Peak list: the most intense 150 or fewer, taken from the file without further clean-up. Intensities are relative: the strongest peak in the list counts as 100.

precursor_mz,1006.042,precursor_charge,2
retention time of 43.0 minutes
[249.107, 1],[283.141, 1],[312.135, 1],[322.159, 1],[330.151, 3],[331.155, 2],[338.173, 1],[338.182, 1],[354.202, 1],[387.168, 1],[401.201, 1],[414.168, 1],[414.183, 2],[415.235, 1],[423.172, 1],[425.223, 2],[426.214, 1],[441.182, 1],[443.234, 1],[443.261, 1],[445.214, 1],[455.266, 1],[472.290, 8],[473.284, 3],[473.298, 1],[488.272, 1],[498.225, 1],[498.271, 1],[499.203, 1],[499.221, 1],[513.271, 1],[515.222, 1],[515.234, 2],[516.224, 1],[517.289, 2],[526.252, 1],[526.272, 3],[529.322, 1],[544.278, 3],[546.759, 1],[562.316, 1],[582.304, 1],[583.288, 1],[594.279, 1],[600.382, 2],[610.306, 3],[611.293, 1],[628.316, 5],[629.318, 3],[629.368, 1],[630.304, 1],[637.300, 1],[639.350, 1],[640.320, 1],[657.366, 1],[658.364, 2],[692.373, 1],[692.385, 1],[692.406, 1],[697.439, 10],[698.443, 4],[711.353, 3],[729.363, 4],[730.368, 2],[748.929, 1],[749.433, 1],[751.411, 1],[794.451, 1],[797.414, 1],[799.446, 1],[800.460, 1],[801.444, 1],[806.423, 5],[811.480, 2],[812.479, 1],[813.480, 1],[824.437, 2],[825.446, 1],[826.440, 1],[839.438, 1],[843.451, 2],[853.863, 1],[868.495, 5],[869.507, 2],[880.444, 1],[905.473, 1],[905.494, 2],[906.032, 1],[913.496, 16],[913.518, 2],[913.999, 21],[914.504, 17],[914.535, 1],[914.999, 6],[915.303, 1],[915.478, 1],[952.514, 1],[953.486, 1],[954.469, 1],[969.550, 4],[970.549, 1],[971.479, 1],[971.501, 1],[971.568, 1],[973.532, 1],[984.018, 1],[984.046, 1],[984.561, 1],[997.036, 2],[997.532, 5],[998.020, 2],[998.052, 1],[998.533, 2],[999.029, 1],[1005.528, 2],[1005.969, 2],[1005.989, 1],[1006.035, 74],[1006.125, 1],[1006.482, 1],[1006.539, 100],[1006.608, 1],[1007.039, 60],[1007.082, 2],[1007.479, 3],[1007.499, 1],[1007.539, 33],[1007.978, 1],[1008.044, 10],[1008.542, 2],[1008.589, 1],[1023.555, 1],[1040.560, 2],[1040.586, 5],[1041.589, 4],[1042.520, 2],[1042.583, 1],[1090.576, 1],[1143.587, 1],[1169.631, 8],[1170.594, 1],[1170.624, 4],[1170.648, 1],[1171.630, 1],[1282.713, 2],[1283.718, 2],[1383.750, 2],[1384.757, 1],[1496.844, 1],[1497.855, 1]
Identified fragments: 472.290 -> y4, 600.382 -> y5 +K, 697.439 -> y6 +P, 811.480 -> y7 +N, 868.495 -> y8 +G, 969.550 -> y9 +T, 1040.586 -> y10 +A, 1169.631 -> y11 +E, 1282.713 -> y12 +I, 1383.750 -> y13 +T, 692.385 -> y13²⁺, 1496.844 -> y14 +L, 748.929 -> y14²⁺, 799.446 -> y15²⁺ +T, 913.496 -> y17²⁺ +PM, 283.141 -> b3 +GQP, 414.183 -> b4 +M, 515.234 -> b5 +T, 628.316 -> b6 +L, 729.363 -> b7 +T, 971.479 -> b9 +IE, 1042.520 -> b10 +A, 1143.587 -> b11 +T, 455.266 -> y4-NH3, 794.451 -> y7-NH3, 952.514 -> y9-NH3, 1023.555 -> y10-NH3, 610.306 -> b6-H2O, 611.293 -> b6-NH3, 711.353 -> b7-H2O, 824.437 -> b8-H2O, 953.486 -> b9-H2O, 954.469 -> b9-NH3, 997.036 -> parent-H2O²⁺, 997.532 -> parent-NH3²⁺, 1006.035 -> parent²⁺, 330.151 -> int(PMT), 443.234 -> int(PMTL), 544.278 -> int(PMTLT), 657.366 -> int(PMTLTI), 331.155 -> int(PMT) iso1, 473.298 -> y4 iso1, 629.318 -> b6 iso1, 698.443 -> y6 iso1, 730.368 -> b7 iso1, 749.433 -> y14²⁺ iso1, 812.479 -> y7 iso1, 813.480 -> y7 iso2, 825.446 -> b8-H2O iso1, 913.999 -> y17²⁺ iso1, 914.504 -> y17²⁺ iso2, 914.999 -> y17²⁺ iso3, 970.549 -> y9 iso1, 1006.539 -> parent²⁺ iso1, 1007.039 -> parent²⁺ iso2, 1041.589 -> y10 iso1, 1283.718 -> y12 iso1, 1384.757 -> y13 iso1, 1497.855 -> y14 iso1
Interpretation: GQPMTLTIEATGNPKPTVR (almost certain)
Modifications: none
Molecular formula: C86H147N25O28S
Theoretical neutral mass: 2010.0568 Da
Backbone bonds with an ion: 14 of 18
Order not shown by the fragments: G1-Q2, P16-R19

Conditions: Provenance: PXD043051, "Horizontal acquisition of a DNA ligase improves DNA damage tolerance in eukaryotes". The sample originates from Adineta vaga. Recorded for this sample: material: whole animal soluble protein extract. Proteolysis was carried out with trypsin. Recorded on timsTOF Pro.